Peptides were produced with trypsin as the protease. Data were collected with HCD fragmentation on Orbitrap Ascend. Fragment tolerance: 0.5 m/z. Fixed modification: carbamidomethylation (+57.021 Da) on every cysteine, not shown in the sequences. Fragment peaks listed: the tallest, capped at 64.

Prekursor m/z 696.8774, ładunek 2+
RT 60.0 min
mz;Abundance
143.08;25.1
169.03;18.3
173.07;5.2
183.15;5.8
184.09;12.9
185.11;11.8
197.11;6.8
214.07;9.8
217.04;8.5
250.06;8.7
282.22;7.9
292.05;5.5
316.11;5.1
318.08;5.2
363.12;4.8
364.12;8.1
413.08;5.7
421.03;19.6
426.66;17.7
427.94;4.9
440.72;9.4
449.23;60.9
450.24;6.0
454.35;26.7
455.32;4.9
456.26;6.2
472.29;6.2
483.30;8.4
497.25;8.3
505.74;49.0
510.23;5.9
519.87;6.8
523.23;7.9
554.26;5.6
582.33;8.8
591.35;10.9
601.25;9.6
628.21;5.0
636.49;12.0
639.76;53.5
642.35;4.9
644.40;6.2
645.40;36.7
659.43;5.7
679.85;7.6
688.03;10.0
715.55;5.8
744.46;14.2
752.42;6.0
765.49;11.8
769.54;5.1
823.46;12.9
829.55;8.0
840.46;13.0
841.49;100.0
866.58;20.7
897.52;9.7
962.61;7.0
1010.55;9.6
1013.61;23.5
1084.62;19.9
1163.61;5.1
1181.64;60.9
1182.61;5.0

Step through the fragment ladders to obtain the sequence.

Neutral mass 1391.740 Da (precursor m/z 696.8774, 2+).

The y ions, taken from the C-terminus, build up from water plus a proton (19.018):
y ion 185.11: +166.09 = a gap of unknown composition
y ion 282.22: +97.11 = P
y ion 523.23: +241.01 = tentatively K/Q + L/I, order unknown
y ion 636.49: +113.26 = L/I
y ion 765.49: +129.00 = E
y ion 866.58: +101.09 = T
y ion 1013.61: +147.03 = F
y ion 1084.62: +71.01 = A
y ion 1181.64: +97.02 = P
The last y ion falls 211.11 short of MH+, which corresponds to tentatively N + P, order unknown

These steps get as far as [211.11 Da]PAFTEL[241.01 Da]P[166.09 Da], leaving the gaps open. L stands for leucine or isoleucine, which have the same mass.

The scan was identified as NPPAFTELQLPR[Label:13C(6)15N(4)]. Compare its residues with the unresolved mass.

NP accounts for the 211.11 gap (calc. 211.096).
QL accounts for the 241.01 gap (calc. 241.143).
R[Label:13C(6)15N(4)] accounts for the 166.09 gap (calc. 166.109).
Calculated mass 1391.744 Da; observed 1391.740 Da.

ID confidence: confident, 99%
Peak annotations:
185.11 y1
282.22 y2
523.23 y4
636.49 y5
765.49 y6
866.58 y7
1013.61 y8
1084.62 y9
1181.64 y10
591.35 y10^2+
639.76 y11^2+
628.21 b6
1163.61 y10-18
582.33 y10-18^2+
292.05 b3-17
363.12 b4-17
510.23 b5-17
184.09 a2
688.03 parent-18^2+
1182.61 y10 iso1